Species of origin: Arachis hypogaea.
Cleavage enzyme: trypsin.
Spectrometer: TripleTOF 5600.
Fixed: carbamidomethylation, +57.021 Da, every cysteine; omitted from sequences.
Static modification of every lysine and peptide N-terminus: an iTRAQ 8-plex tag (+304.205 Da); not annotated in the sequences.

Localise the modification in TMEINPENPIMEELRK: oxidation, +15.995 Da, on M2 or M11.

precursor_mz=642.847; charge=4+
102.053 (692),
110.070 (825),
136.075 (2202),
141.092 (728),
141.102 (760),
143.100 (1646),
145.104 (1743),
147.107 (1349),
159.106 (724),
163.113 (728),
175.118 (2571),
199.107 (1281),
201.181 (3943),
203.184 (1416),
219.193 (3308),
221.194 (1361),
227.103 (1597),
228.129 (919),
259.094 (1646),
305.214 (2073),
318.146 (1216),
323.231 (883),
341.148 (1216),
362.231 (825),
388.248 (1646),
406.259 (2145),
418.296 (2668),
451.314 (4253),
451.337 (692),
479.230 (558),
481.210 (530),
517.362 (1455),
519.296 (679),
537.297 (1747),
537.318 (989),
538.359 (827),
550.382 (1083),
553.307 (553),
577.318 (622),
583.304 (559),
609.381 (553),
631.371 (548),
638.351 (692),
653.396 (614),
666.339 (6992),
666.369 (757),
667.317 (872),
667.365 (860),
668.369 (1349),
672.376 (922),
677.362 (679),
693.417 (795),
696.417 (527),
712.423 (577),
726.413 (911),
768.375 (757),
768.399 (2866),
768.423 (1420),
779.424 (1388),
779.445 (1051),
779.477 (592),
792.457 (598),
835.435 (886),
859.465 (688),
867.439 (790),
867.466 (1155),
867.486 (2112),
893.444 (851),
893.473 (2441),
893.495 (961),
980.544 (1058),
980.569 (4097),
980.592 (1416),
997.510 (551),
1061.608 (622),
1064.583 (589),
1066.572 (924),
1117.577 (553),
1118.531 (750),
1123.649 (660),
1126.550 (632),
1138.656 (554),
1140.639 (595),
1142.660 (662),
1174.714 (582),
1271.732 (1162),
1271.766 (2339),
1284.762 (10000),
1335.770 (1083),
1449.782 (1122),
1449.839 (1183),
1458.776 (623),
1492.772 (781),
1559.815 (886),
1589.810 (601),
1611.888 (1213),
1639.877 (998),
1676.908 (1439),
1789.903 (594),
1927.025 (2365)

The site that agrees with b2 at 537.297, b3 at 666.339 and b5 at 893.473 is M11 and not M2. The modification sits at M11, so the peptide is TMEINPENPIM[Oxidation]EELRK.

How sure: 99%
Annotation: [(666.34, "b3"), (451.31, "y1"), (893.47, "b5"), (406.26, "b1"), (537.30, "b2"), (779.42, "b4"), (668.37, "y8 2+"), (1611.89, "y11-CH4SO"), (1449.78, "y9"), (1335.77, "y8"), (102.05, "imm(E)"), (638.35, "parent-H2O 4+"), (519.30, "b2-H2O"), (1789.90, "y12")]